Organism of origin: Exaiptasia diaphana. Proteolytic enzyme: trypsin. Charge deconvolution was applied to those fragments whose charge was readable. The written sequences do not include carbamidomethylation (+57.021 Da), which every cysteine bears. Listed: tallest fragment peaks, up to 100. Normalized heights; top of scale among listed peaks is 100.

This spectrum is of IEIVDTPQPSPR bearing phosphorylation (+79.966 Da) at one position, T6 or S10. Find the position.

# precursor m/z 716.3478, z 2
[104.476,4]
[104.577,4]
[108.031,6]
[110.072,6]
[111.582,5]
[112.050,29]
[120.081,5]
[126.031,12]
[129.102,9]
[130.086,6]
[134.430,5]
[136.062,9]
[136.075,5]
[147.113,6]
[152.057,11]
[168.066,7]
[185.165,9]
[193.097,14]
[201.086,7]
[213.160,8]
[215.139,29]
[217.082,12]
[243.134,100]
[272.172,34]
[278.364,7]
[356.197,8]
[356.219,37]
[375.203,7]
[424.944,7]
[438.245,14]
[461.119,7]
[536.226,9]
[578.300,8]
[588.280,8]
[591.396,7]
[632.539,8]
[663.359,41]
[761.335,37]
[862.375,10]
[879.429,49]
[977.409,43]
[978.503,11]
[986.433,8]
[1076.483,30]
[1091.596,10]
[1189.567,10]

Ion evidence (y4 at 536.226 and y6 at 761.335) fits S10, not T6. The modified site is S10, giving IEIVDTPQPS[Phospho]PR.

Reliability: 99%
Fragment assignments: internal IV-CO (185.165); internal IV (213.160); a2 (215.139); internal DT (217.082); b2 (243.134); y2 (272.172); b3 (356.219); y4-H3PO4 (438.245); y4 (536.226); y6-H3PO4 (663.359); y6 (761.335); y7 (862.375); y8 (977.409); y9-H3PO4 (978.503); y9 (1076.483); y10-H3PO4 (1091.596); y10 (1189.567)